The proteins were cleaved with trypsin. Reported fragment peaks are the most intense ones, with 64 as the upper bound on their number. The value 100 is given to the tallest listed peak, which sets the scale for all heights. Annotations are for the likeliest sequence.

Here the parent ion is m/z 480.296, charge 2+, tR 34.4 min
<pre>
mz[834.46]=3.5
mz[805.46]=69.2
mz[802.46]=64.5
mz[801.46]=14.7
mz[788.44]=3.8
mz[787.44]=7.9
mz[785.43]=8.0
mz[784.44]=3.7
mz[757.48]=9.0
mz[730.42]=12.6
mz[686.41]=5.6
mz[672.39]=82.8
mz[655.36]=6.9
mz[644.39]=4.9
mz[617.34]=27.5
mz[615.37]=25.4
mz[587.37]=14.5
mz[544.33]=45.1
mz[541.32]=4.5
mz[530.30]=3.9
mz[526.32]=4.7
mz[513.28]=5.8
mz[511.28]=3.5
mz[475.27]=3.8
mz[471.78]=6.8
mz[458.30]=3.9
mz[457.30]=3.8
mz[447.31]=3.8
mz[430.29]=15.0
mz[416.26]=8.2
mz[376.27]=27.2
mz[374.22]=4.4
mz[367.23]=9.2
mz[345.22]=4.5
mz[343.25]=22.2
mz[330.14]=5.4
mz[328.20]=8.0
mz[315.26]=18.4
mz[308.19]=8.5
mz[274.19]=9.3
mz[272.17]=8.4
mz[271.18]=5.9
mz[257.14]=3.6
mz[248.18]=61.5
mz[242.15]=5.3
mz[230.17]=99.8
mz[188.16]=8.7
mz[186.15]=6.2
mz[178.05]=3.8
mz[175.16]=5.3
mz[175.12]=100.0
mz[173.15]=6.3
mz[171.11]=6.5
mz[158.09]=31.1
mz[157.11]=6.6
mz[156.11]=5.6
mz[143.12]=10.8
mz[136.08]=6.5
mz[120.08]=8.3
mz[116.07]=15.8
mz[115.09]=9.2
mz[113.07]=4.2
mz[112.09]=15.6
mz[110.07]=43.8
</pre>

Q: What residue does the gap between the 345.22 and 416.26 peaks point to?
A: The step is 71.04; alanine (A) has residue mass 71.04 and matches it.

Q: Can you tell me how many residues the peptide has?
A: The peptide has 7 residues.

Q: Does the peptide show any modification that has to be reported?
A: Yes; a TMT 6/10/11-plex tag on the N-terminus.

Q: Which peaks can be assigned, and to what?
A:
175.12  y1 +R
345.22  y3 +GI
416.26  y4 +A
530.30  y5 +N
617.34  y6 +S
343.25  b1 +[TMT6plex]-L
430.29  b2 +S
544.33  b3 +N
615.37  b4 +A
672.39  b5 +G
157.11  y1-H2O
158.09  y1-NH3
271.18  y2-NH3
328.20  y3-NH3
513.28  y5-NH3
526.32  b3-H2O
655.36  b5-NH3
315.26  a1
587.37  a4
644.39  a5
471.78  precursor-NH3++
242.15  internal AGI
330.14  internal SNAG
112.09  immonium R-NH3
230.17  whole tag

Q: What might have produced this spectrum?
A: [TMT6plex]-LSNAGIR
Reliability: very strong, 99%
Runners-up: none

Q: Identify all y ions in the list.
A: y1, y3, y4, y5 and y6.

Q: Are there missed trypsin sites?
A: No site was missed.

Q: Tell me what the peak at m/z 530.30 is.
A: Peak m/z 530.30 -> y5: the last 5 residues (NAGIR), charge 1+.

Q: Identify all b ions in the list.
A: b1, b2, b3, b4 and b5.